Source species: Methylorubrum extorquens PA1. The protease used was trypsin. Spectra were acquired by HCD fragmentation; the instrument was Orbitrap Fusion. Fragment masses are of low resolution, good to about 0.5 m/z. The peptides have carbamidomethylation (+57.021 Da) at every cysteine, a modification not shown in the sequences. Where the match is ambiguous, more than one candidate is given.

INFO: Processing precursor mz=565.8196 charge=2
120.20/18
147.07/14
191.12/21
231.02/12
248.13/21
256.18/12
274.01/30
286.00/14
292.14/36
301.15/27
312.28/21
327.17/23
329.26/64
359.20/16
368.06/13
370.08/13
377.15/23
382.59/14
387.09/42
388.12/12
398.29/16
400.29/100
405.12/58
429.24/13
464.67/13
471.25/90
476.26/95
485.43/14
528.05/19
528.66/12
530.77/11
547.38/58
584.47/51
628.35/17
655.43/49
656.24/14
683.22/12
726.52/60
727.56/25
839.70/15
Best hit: (+43.01)-FTLAALAAPGR
Certainty: 90%
Mods: carbamylation on the N-terminus
Formula: C51H83N15O14
Monoisotopic mass: 1129.6244 Da
Precursor error: +0.2 ppm
Bonds covered: 8 of 10
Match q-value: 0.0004
Source protein: Valine--tRNA ligase (valS, A0AAX3WGP4)
Protein positions: 573-583
Species: Methylorubrum extorquens
Order not shown by the fragments: P9-R11
Peaks accounted for: 400.29 (y4), 476.26 (b4), 471.25 (y5), 329.26 (y3), 726.52 (y8), 405.12 (b3), 547.38 (b5), 584.47 (y6), 655.43 (y7), 292.14 (b2), 727.56 (y8 13C), 312.28 (y3-NH3), 191.12 (b1), 120.20 (imm. F), 839.70 (y9), 656.24 (y7 13C)